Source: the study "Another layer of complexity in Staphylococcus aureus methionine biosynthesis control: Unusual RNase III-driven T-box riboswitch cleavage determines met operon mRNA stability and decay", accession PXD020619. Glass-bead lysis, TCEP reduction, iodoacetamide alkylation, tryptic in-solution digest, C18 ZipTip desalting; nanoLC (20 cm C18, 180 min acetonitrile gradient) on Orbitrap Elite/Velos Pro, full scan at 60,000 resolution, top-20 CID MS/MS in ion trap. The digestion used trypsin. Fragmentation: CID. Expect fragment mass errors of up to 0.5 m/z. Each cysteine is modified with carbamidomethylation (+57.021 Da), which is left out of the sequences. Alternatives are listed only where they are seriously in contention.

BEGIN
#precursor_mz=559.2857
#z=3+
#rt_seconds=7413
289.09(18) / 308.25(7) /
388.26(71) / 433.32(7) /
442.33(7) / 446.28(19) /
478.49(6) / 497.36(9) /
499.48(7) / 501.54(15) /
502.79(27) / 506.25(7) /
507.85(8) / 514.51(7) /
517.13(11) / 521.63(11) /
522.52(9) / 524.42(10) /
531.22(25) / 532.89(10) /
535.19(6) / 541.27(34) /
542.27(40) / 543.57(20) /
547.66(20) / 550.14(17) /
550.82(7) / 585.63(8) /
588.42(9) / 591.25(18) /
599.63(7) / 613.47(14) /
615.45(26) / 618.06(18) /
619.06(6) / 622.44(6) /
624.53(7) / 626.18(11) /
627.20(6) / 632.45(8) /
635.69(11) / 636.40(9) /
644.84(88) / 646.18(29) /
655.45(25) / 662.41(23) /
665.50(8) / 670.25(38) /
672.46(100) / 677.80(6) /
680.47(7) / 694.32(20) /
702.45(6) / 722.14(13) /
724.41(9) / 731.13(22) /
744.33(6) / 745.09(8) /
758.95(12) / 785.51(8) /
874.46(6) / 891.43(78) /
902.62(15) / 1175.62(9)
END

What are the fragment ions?
y2	289.09
y5²⁺	308.25
y3	388.26
b8²⁺	446.28
b9²⁺	502.79
y9²⁺	507.85
b10²⁺	531.22
y10²⁺	543.57
b11²⁺	588.42
b5	591.25
y5	615.45
b12²⁺	644.84
y6-NH3	655.45
b6	662.41
y6	672.46
b13²⁺	694.32
y13²⁺	731.13
y7	785.51
b8-NH3	874.46
b8	891.43
b11	1175.62

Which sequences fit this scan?
TNFDLANDLGNLVNR, near certain, 99%

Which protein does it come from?
Methionine--tRNA ligase (metG, P67578), residues 356 to 370.